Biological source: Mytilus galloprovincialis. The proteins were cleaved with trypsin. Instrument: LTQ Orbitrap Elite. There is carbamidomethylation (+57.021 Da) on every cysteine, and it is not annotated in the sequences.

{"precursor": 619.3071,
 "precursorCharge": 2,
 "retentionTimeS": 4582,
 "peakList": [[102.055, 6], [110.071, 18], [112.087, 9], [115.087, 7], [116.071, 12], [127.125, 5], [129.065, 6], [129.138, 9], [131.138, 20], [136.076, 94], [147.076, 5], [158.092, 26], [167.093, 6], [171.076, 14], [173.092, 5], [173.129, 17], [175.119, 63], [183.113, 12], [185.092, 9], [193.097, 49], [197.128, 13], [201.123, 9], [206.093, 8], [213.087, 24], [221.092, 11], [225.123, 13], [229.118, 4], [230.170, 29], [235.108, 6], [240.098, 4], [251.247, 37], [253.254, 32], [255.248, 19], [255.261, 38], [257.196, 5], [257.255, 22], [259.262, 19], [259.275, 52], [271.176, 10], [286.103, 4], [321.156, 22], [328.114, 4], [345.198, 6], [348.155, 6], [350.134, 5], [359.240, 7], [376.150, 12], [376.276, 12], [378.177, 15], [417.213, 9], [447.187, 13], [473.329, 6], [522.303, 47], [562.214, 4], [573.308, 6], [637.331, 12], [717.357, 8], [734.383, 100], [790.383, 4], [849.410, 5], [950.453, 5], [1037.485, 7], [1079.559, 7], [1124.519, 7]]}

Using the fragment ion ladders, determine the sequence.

The precursor appears at m/z 619.3071 with charge 2+; its neutral mass is 1236.600 Da.

Start at 19.018 (water plus a proton) and follow the y series from the C-terminus:
y1 175.119: +156.101 = R
y3 359.240: +184.121 = possibly A + L/I
y4 522.303: +163.063 = Y
y5 637.331: +115.028 = D
y6 734.383: +97.052 = P
y7 849.410: +115.027 = D
y8 950.453: +101.043 = T
y9 1037.485: +87.032 = S
y10 1124.519: +87.034 = S
From the last y ion to the whole peptide (MH+): 113.09 = L/I

Reading, N- to C-terminus: LSSTDPDY<184.121>R (unresolved stretches are given as masses). L = Leu or Ile.

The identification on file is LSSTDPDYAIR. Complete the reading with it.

- AI: calculated 184.121, observed 184.121
Calculated mass 1236.599 Da; observed 1236.600 Da.

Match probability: 99%
Assignments: imm R-NH3 (112.09) | imm Y (136.08) | y1-NH3 (158.09) | a2 (173.13) | y1 (175.12) | b2-H2O (183.11) | b2 (201.12) | y2-NH3 (271.18) | int DPD (328.11) | int DYA (350.13) | y3 (359.24) | int PDY (376.15) | int PDYA (447.19) | y4 (522.30) | y5 (637.33) | y6-NH3 (717.36) | y6 (734.38) | y7 (849.41) | y8 (950.45) | y9 (1037.49) | y10 (1124.52)